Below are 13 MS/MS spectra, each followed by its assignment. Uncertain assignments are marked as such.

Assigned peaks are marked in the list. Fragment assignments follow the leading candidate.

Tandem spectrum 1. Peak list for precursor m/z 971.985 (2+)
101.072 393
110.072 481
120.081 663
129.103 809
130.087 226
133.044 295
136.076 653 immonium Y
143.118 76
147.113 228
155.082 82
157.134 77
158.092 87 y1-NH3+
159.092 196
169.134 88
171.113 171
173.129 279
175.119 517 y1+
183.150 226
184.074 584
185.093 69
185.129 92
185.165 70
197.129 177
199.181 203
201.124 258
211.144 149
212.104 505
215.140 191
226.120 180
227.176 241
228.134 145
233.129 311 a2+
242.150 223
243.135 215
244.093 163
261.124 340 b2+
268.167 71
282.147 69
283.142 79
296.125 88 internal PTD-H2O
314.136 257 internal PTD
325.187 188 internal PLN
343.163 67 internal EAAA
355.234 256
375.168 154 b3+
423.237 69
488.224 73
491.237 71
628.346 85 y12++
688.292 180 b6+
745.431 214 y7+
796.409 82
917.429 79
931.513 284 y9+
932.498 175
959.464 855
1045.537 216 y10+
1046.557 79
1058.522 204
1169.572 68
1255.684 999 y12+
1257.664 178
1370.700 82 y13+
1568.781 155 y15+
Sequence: YPNPTDPLNGEAAAMLLR - 90%
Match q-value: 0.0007; Protein: Ubiquitin conjugating enzyme Ubc8 (NCU10046, Q7S086)

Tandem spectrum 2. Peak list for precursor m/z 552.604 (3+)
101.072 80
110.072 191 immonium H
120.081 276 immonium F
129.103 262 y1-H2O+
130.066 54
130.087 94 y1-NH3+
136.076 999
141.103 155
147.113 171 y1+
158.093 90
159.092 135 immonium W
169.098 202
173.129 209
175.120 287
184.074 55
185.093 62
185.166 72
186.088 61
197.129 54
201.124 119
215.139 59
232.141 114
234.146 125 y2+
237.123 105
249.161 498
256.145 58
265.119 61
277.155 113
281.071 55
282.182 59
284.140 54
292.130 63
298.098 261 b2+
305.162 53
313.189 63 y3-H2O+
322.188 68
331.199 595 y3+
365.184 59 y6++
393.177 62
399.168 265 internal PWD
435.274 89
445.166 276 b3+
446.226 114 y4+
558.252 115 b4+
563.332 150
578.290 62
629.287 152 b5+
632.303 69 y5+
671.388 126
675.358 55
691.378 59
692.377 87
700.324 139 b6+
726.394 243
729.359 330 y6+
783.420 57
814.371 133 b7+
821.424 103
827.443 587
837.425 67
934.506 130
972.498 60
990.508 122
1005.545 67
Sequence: C[Carbamidomethyl]HFLAANIPWDPSK - 99%
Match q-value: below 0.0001; Protein: Large ribosomal subunit protein mL38 (mrpl35, Q7RXV8)

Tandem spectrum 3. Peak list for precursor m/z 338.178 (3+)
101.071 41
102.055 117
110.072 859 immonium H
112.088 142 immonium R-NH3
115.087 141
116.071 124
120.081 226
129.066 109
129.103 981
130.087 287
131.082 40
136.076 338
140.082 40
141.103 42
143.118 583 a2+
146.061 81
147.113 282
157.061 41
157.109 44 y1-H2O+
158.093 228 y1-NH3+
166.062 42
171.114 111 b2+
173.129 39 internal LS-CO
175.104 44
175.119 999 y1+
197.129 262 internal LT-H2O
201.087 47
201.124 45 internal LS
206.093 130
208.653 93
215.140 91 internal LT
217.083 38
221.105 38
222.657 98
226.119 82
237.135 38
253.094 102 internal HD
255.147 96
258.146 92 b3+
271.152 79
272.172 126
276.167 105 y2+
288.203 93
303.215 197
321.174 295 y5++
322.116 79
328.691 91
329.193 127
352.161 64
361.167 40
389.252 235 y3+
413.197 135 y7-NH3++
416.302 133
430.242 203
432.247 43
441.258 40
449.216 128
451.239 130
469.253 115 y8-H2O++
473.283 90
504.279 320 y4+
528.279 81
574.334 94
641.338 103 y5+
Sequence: GLSNHDLTR - 99%
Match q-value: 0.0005; Protein: Protein sym-1 (sym-1, Q7SCY7)

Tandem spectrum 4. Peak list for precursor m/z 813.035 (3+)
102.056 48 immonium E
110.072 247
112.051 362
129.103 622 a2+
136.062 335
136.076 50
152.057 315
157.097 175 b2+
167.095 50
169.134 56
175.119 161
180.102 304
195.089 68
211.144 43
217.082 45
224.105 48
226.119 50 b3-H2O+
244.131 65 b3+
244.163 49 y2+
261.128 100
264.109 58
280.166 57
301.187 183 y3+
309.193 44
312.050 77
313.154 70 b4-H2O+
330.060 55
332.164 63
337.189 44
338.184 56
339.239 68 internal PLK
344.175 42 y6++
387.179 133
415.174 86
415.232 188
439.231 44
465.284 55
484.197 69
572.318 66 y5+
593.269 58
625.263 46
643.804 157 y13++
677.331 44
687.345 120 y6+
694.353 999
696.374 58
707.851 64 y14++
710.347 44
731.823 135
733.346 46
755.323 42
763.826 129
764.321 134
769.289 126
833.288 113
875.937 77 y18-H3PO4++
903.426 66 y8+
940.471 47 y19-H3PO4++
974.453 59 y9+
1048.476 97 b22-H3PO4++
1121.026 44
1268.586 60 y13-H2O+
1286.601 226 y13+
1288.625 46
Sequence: VGSSEEGS[Phospho]PLKPSGAATDDRDGPK - 98%
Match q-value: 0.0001; Protein: E3 ubiquitin-protein ligase TOM1-like (B11B22.010, Q9P4Z1)

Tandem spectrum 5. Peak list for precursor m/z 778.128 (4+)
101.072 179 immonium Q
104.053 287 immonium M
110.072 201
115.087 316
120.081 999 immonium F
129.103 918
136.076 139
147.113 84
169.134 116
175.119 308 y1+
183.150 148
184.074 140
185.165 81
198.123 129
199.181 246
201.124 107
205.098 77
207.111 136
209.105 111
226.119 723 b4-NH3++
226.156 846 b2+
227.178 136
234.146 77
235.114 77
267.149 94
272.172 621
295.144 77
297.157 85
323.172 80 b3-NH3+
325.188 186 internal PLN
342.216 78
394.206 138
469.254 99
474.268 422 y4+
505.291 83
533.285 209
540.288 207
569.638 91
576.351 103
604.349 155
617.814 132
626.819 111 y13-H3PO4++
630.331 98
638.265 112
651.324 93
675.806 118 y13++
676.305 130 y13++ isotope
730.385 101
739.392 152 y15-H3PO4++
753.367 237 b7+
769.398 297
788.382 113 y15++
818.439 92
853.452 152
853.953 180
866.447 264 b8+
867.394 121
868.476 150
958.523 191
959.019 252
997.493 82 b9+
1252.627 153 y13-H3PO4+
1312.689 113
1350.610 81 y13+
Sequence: KPNQNGNIMSFFGVPKPGGPLNSSS[Phospho]PTTR - 55% / KPNQNGNIMSFFGVPKPGGPLNSS[Phospho]SPTTR - 30% / KPNQNGNIMSFFGVPKPGGPLNS[Phospho]SSPTTR - 5%
Too few site-determining ions to place the modification firmly.
Protein: Uracil-DNA glycosylase (UNG1, Q7SG58)

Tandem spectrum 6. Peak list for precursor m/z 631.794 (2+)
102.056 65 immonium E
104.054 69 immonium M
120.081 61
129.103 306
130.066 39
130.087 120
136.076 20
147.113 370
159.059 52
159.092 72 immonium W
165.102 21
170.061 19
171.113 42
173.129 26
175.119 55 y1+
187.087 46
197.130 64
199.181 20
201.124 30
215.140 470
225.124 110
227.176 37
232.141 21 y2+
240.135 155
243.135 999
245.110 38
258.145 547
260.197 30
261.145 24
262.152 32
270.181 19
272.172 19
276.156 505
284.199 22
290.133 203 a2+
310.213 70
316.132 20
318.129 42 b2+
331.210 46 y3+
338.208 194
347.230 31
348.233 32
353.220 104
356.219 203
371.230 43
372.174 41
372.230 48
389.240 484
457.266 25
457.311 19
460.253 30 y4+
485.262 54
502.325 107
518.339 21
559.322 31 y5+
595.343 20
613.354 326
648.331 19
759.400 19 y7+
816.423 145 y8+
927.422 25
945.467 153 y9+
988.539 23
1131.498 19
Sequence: MWEGEAVEVGR - 90%
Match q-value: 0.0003; Protein: Glutamate 5-kinase (pro-4, Q7RYM2)

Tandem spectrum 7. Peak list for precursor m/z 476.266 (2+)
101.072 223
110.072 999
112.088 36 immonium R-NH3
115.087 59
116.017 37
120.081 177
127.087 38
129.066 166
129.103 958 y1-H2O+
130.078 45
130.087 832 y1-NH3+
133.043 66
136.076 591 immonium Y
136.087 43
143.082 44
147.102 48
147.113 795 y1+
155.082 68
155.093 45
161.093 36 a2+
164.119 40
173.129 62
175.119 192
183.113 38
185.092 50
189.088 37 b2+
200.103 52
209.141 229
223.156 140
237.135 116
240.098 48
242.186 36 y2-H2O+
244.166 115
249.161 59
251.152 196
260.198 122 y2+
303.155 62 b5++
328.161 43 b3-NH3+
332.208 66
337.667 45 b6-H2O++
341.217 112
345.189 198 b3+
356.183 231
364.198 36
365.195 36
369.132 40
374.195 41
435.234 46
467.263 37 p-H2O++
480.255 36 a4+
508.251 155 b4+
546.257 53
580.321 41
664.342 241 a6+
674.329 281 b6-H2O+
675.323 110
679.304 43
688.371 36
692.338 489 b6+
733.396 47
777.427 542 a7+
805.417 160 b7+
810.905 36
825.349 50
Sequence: TSRYPSLK - 99%
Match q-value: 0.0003; Protein: 60S ribosomal protein L29 (NCU00315, Q7RZP9)

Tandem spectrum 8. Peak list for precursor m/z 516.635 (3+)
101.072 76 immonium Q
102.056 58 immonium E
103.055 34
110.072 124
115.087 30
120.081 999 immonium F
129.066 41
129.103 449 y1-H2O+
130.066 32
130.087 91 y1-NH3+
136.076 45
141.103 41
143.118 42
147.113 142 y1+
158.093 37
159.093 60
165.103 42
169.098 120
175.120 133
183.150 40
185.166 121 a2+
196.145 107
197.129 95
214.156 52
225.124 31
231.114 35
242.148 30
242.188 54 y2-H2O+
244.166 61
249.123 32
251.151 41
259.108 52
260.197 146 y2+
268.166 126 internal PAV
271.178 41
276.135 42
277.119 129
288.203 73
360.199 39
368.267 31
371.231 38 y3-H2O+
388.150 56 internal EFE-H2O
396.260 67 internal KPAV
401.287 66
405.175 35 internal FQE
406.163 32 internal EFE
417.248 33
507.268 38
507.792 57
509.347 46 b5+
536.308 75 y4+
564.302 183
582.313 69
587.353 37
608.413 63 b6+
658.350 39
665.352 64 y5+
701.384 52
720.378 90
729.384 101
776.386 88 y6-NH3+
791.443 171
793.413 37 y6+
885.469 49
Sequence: VLKPAVFQEFELK - 99%
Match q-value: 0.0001; Protein: NADH-cytochrome b5 reductase 1 (cbr1, Q7RXL1)

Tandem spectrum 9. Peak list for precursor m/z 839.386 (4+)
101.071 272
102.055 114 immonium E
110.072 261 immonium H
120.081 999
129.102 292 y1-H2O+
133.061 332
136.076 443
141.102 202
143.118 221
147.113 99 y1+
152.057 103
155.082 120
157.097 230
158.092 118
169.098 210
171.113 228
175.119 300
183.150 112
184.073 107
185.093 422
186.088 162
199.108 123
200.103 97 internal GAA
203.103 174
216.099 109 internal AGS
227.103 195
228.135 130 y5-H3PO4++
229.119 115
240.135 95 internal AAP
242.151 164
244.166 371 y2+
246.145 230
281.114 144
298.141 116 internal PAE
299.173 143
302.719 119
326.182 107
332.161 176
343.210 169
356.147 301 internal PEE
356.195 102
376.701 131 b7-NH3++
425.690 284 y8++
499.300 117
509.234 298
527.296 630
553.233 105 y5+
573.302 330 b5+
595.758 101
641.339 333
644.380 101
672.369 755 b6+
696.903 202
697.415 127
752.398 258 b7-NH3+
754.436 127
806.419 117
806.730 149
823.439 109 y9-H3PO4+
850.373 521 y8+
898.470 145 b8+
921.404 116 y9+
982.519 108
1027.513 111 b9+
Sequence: RSSLEVPEEAGSAISHPADGNSNGAAPAEAGT[Phospho]PK - 90%
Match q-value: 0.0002; Protein: Rho-GTPase-activating protein 8 (NCU09537, Q7S2C4)

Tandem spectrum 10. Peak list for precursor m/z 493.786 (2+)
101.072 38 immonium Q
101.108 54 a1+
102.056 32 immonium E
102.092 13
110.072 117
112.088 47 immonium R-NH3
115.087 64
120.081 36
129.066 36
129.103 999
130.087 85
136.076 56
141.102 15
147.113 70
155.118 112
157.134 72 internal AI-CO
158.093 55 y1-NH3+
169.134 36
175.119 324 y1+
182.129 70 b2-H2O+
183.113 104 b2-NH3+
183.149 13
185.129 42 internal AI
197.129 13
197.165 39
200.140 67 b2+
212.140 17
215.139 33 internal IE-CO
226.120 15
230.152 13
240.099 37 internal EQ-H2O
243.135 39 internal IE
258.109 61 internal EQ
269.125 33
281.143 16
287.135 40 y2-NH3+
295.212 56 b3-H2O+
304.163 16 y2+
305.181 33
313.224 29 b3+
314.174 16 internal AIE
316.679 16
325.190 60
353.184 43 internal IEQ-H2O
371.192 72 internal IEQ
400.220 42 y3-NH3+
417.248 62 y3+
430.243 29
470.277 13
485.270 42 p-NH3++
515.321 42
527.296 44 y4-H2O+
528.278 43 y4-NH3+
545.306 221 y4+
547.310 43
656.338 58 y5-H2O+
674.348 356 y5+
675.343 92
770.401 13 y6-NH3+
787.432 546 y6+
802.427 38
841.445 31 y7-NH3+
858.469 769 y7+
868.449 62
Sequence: KAIEQLER - 99%
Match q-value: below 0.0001; Protein: RNA binding effector protein Scp160 (NCU03897, V5IM50)

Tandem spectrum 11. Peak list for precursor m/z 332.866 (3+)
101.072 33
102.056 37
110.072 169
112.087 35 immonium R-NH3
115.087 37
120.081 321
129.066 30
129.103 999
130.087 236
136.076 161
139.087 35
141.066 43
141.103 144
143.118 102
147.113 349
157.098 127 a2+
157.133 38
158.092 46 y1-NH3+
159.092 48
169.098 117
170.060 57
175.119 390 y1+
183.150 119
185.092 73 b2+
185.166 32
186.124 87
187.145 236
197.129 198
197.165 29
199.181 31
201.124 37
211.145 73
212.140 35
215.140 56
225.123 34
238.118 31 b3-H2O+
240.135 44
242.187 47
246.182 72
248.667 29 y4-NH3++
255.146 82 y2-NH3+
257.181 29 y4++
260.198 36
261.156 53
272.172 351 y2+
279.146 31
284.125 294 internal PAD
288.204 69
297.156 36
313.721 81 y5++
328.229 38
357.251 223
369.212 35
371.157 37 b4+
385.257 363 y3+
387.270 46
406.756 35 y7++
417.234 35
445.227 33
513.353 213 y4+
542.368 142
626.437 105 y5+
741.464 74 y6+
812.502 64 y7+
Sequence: SPADLKLPR - 99%
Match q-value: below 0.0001; Protein: Protein phosphatase PP2A regulatory subunit B (rgb-1, V5IPN6)

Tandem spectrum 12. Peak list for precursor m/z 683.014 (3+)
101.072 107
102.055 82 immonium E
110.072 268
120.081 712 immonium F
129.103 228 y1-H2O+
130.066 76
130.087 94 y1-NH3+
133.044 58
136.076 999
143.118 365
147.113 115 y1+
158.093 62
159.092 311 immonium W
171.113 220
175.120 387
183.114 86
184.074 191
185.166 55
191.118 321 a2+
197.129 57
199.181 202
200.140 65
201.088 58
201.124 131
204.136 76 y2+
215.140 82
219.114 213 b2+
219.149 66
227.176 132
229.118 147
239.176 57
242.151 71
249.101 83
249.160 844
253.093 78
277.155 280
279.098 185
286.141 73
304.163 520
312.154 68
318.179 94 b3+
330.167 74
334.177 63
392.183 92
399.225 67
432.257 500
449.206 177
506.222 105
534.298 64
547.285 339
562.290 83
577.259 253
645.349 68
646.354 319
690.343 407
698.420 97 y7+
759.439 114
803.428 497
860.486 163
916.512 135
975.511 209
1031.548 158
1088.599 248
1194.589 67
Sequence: AFVEAEWSWDKPALVNGK - 90%
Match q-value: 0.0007; Protein: Elongation factor 1-gamma (NCU03826, Q7S7R7)

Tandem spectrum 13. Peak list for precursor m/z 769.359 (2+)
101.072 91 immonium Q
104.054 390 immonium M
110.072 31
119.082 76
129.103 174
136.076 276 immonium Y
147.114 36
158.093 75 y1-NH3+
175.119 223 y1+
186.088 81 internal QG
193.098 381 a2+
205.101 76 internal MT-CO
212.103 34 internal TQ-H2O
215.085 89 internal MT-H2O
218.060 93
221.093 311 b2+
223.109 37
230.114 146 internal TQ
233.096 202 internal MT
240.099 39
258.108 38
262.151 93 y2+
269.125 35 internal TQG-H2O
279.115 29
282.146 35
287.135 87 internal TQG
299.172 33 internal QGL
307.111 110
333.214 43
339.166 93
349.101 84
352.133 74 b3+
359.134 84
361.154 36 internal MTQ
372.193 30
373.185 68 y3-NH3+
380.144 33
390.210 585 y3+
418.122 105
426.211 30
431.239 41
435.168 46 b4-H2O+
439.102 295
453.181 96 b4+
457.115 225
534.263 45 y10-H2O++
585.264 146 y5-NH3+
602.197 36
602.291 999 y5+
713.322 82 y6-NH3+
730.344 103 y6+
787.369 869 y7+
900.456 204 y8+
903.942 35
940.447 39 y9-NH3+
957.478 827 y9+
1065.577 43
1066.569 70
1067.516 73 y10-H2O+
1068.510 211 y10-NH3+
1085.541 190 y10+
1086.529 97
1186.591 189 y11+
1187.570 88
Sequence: GYMTQGLGQPDQSR - 99%
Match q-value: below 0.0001; Protein: Nucleolar GTP-binding protein 2 (NCU04166, Q1K6P4)

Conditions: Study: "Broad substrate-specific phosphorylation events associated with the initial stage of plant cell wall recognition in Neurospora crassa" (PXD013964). Material from Neurospora crassa was analysed. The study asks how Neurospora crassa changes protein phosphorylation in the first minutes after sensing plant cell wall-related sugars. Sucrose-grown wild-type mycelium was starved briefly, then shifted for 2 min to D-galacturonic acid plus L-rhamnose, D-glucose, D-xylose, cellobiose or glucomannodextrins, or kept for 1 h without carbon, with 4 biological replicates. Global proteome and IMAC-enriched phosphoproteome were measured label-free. The sample was digested using trypsin. Recorded on Q Exactive.